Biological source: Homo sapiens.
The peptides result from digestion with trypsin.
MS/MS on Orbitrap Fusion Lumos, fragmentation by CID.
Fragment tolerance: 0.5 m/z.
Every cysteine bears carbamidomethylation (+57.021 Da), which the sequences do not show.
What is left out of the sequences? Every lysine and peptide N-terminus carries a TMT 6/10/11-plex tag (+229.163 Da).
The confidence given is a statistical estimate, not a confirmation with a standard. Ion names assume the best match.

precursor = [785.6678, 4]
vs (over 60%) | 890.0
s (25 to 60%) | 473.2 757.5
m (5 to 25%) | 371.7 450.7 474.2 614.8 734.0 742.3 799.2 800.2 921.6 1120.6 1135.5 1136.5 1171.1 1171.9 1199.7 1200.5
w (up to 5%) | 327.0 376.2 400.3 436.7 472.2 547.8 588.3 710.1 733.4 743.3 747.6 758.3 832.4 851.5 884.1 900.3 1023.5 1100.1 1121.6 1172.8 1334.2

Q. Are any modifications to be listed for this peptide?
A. No modifications to list.

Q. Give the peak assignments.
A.
- y1 +K, 376.2
- y2 +P, 473.2
- y3 +D, 588.3
- y5 +PG, 742.3
- y5++, 371.7
- y6 +G, 799.2
- y6++, 400.3
- y19++, 1023.5
- y21++ +PP, 1120.6
- b5, 900.3
- b5++, 450.7
- b7++ +PP, 547.8
- b14++, 921.6
- b14+++, 614.8
- b18++, 1100.1
- b19++ +A, 1135.5
- b19+++, 757.5
- b20++ +A, 1171.1
- b21++ +G, 1199.7
- b21+++, 800.2
- b24++ +PGD, 1334.2
- b24+++, 890.0
- y2 isotope, 474.2
- y5 isotope, 743.3

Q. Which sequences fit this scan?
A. QRQEEPPPGPQRPDQSAAAAGPGDPK
Confidence in the match: confident

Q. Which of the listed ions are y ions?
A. y1, y2, y3, y5, y6, y19 and y21.